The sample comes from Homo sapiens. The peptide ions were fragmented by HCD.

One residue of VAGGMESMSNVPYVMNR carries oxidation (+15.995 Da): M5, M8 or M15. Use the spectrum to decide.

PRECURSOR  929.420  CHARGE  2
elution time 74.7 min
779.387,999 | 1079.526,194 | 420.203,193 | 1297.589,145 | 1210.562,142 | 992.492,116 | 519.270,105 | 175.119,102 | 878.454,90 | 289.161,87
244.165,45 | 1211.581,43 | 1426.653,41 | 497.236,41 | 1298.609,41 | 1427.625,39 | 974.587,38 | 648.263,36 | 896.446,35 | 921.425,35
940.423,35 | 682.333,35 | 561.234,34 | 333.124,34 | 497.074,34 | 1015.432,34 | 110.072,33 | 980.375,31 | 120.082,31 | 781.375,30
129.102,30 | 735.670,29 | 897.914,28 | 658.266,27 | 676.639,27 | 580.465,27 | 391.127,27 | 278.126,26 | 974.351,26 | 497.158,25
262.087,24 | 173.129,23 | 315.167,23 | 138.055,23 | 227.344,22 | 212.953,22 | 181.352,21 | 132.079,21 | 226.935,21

Compatible with y10 at 1210.562, y11 at 1297.589 and y12 at 1426.653: M5. Not compatible: M8. y3 at 420.203, y6 at 779.387 and y9 at 1079.526: consistent with M5, not with M15. VAGGM[Oxidation]ESMSNVPYVMNR, with M5 as the site.

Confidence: high
Fragment assignments: 175.119 (y1) | 289.161 (y2) | 420.203 (y3) | 519.270 (y4) | 682.333 (y5) | 779.387 (y6) | 878.454 (y7) | 992.492 (y8) | 1079.526 (y9) | 1210.562 (y10) | 1297.589 (y11) | 1426.653 (y12) | 561.234 (b6) | 648.263 (b7) | 980.375 (b10) | 497.236 (b6-CH4SO) | 262.087 (GGM[Oxidation] internal) | 333.124 (MSN internal) | 391.127 (GGM[Oxidation]E internal)